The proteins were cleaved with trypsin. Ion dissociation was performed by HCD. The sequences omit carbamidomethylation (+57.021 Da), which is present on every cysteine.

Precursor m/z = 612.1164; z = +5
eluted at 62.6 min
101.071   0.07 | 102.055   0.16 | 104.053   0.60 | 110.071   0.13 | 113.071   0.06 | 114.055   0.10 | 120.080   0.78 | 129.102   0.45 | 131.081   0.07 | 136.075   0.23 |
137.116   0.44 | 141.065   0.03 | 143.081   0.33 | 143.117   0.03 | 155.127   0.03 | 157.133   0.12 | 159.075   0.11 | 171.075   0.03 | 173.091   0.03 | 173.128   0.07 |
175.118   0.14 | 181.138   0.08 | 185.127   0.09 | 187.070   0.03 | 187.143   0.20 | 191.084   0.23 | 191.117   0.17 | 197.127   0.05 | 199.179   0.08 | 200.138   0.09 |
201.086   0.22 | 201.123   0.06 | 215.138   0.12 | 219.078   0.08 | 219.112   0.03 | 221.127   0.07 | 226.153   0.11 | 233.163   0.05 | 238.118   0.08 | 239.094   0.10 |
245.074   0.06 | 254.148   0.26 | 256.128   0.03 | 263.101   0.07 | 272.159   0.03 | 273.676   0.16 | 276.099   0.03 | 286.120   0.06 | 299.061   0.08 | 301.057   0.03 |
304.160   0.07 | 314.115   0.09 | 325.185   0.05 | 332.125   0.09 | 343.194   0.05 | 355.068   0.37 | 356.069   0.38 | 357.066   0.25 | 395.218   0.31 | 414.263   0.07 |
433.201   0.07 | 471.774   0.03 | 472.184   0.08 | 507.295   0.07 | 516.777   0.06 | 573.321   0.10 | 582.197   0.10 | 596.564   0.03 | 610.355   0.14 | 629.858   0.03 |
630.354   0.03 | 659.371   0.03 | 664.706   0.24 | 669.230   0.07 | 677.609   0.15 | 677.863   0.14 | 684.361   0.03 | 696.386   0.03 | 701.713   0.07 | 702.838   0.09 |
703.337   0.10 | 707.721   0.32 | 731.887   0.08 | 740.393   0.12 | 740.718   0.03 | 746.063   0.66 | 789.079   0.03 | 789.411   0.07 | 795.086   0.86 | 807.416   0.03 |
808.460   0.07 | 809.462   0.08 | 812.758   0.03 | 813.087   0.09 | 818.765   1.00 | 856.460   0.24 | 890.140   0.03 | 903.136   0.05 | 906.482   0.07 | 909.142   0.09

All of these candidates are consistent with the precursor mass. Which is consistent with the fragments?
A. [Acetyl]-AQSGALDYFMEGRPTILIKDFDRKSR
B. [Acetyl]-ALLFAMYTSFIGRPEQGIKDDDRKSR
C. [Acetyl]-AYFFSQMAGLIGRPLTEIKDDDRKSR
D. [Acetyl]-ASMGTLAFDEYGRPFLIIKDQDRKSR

The answer is D, [Acetyl]-ASMGTLAFDEYGRPFLIIKDQDRKSR.

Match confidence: 0.99
Marked peaks:
y1	175.118
y4(2+)	273.676
y5(3+)	221.127
y6(2+)	395.218
y8(2+)	516.777
y9(2+)	573.321
y10(2+)	629.858
y13(2+)	808.460
y15(3+)	610.355
y16(3+)	664.706
y17(3+)	707.721
y18(3+)	746.063
y19(3+)	795.086
y20(3+)	818.765
y21(3+)	856.460
y22(3+)	890.140
y23(3+)	909.142
b1	114.055
b2	201.086
b3	332.125
b3-H2O	314.115
b5-H2O	472.184
a2	173.091
internal GT-CO	131.081
internal GT-H2O	141.065
internal LA-CO	157.133
internal GT	159.075
internal LA	185.127
internal TL-CO	187.143
internal SM-CO	191.084
internal AF-CO	191.117
internal TL-H2O	197.127
internal TL	215.138
internal SM	219.078
internal AF	219.112
internal DE	245.074
internal GTL-H2O	254.148
internal FD	263.101
internal GTL	272.159
internal SMG	276.099
internal GTLA	343.194
imm Q	101.071
imm E	102.055
imm M	104.053
imm F	120.080
imm Y	136.075